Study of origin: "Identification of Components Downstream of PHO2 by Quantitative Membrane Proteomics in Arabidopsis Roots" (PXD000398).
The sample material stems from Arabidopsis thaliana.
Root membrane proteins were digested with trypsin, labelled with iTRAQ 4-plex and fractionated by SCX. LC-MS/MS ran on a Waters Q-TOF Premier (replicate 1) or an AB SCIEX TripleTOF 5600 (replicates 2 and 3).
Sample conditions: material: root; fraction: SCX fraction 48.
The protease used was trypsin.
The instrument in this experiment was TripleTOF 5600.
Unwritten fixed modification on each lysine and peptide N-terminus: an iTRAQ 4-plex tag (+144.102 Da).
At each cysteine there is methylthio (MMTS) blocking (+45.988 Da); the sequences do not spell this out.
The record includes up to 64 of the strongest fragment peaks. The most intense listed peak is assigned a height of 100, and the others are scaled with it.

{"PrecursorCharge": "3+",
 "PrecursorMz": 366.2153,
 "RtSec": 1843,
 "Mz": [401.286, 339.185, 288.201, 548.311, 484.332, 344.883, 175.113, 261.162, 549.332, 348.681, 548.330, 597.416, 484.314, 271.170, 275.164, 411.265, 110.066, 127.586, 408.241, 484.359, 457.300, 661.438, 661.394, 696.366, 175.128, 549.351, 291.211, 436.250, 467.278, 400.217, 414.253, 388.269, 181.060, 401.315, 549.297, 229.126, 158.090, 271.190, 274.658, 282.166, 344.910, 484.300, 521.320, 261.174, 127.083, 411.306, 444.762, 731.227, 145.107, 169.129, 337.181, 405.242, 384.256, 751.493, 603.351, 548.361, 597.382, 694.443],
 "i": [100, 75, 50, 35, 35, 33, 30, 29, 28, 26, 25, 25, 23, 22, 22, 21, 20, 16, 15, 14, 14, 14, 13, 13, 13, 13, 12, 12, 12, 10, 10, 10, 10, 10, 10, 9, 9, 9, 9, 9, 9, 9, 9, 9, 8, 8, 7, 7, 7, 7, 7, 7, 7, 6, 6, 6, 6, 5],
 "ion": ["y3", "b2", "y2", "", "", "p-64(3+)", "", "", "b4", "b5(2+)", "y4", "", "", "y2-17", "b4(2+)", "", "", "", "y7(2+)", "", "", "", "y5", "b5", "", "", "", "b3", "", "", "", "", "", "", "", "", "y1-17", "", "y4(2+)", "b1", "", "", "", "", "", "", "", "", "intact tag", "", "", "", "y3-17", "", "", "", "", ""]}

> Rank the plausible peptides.
HGPLM[+15.9949]LLR
ID confidence: 0.98
Other candidates: none close

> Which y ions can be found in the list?
y2, y3, y4, y5 and y7.

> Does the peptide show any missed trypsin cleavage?
No site was missed.